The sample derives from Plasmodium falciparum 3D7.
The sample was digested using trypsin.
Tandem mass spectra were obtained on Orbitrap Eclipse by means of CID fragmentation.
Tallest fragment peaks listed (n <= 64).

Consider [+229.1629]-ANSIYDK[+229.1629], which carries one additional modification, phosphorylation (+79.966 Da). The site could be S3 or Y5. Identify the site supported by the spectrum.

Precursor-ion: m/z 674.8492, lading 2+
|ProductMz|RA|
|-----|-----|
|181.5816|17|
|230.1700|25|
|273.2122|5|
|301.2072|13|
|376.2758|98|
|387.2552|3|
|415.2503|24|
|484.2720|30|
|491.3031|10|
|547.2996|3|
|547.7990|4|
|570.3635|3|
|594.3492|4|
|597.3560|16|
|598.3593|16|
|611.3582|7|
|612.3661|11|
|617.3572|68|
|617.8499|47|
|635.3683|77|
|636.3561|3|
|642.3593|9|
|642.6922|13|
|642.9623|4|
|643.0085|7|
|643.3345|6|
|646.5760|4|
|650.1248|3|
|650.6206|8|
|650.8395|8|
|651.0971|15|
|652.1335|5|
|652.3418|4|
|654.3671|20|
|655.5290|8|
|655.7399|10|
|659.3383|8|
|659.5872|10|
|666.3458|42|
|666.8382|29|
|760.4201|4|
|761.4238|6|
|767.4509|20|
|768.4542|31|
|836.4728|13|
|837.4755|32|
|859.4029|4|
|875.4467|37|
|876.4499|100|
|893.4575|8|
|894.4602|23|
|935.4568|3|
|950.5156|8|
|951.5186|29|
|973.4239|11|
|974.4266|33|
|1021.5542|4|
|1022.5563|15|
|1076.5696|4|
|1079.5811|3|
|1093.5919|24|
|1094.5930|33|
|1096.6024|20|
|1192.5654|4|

With the modification on S3 there is a fit to y3 at 654.3671 and y4 at 767.4509; with it on Y5 there is not. The modification is located at S3, i.e. [+229.1629]-ANS[+79.9663]IYDK[+229.1629].

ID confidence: 99%
Peak labels: cleaved tag (230.1700); a1 (273.2122); b1 (301.2072); y1 (376.2758); a2 (387.2552); b2 (415.2503); b3-98 (484.2720); y2 (491.3031); b4-98 (597.3560); y3-18 (636.3561); y3 (654.3671); b5-98 (760.4201); y4 (767.4509); y5-98 (836.4728); b6-98 (875.4467); y6-98 (950.5156); b6 (973.4239)